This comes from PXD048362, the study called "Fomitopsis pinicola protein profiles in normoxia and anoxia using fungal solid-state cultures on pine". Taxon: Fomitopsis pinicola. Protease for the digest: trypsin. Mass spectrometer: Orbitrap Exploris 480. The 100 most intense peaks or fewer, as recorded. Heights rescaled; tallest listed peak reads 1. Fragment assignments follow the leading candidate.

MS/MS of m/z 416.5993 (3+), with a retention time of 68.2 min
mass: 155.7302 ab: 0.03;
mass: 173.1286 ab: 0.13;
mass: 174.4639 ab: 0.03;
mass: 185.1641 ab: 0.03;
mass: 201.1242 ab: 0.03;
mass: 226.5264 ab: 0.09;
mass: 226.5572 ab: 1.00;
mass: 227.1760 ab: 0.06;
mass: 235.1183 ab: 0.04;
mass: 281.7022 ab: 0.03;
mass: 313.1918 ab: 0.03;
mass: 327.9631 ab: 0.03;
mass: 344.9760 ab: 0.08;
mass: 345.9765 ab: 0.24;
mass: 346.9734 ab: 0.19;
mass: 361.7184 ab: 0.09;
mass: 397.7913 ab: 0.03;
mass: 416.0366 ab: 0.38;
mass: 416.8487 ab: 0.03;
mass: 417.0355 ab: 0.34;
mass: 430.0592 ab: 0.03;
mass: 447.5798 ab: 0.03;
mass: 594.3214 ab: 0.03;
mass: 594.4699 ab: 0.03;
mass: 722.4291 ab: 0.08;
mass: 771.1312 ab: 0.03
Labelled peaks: 173.1286 is a2, 201.1242 is b2, 313.1918 is y5++, 361.7184 is y6++, 722.4291 is y6
Putative peptide: SLLLVPHILSR
Confidence: 90%
PTMs: none
Chemical formula: C58H102N16O14
Intensity explained: 12%
Backbone bonds with an ion: 3 of 10
Precursor neutral mass: 1246.776 Da
Residues the ladder does not order: S1-L2, L3-V5, H7-R11